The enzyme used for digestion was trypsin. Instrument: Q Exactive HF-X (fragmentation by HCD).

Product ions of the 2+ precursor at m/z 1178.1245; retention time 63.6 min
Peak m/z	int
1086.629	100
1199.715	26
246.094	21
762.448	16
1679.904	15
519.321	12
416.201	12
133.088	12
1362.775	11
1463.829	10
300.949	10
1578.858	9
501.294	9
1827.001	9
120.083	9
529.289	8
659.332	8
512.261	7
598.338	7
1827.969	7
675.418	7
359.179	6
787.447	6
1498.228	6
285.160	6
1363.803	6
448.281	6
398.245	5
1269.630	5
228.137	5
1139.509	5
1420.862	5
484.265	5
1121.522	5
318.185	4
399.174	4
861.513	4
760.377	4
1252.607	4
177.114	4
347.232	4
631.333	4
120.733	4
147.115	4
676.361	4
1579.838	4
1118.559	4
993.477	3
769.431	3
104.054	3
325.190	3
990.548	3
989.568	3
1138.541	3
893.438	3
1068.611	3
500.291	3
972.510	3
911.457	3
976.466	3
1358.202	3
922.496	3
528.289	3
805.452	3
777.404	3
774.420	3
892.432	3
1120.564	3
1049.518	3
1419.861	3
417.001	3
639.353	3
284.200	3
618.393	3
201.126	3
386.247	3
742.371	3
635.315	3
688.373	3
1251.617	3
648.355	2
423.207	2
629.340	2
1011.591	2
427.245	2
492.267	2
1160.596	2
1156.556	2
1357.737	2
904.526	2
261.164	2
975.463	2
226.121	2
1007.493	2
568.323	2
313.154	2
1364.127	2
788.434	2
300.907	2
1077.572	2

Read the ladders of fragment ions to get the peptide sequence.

Since the precursor at m/z 1178.1245 has charge 2+, its neutral mass is 2354.234 Da.

y series read C-terminus first; origin at water plus a proton (19.018):
y1 147.115: +128.097 = K
y3 347.232: +200.117 = a gap that may be L/I + S, or T + V (this step gives no order)
y4 448.281: +101.049 = T
y5 519.321: +71.040 = A
y6 618.393: +99.072 = V
y7 675.418: +57.025 = G
y8 762.448: +87.030 = S
y9 861.513: +99.065 = V
y10 989.568: +128.055 = Q
y11 1086.629: +97.061 = P
y12 1199.715: +113.086 = L/I
y13 1362.775: +163.060 = Y
y14 1463.829: +101.054 = T
y15 1578.858: +115.029 = D
y16 1679.904: +101.046 = T
Step from the final y ion to the whole peptide (MH+): 675.34 = an unresolved gap

b fragments, read from the N-terminus, starting with one proton (1.007):
b2 246.094: +245.087 = a gap that may be M + N (this step gives no order)
b3 359.179: +113.085 = L/I
b4 416.201: +57.022 = G
b5 529.289: +113.088 = L/I
b6 676.361: +147.072 = F
b7 777.404: +101.043 = T
b8 892.432: +115.028 = D
b9 993.477: +101.045 = T
b10 1156.556: +163.079 = Y
b11 1269.630: +113.074 = L/I

These singly charged ions give only part of the sequence: [245.087]LGLFTDTYLPQVSGVAT[200.117]K. Leu and Ile weigh the same, so both are written L.

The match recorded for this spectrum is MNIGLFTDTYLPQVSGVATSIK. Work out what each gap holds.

MN accounts for the 245.087 gap (calc. 245.083).
SI accounts for the 200.117 gap (calc. 200.116).
The peptide's calculated mass is 2354.219 Da.

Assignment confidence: fairly confident
Marked peaks:
ion	m/z
imm(M)	104.054
imm(F)	120.083
y1	147.115
int(SI)	201.126
int(PQ)	226.121
int(NI)	228.137
b2	246.094
int(LF)	261.164
int(IGL)	284.200
int(NIG)	285.160
int(GLF)	318.185
int(PQV)	325.190
y3	347.232
b3	359.179
int(NIGL)	398.245
b4-NH3	399.174
b4	416.201
y4	448.281
a5	501.294
b5-NH3	512.261
y5	519.321
b5	529.289
y6	618.393
b6-NH3	659.332
y7	675.418
b6	676.361
b7-NH3	760.377
y8	762.448
b7	777.404
y9	861.513
b8	892.432
b8 M+1	893.438
b9-H2O	975.463
b9-NH3	976.466
y10	989.568
b9	993.477
y11-H2O	1068.611
y11	1086.629
b10-H2O	1138.541
b10-NH3	1139.509
b10	1156.556
y12	1199.715
b11-H2O	1251.617
b11-NH3	1252.607
b11	1269.630
y13	1362.775
y14	1463.829
y15	1578.858
y16	1679.904
y17	1827.001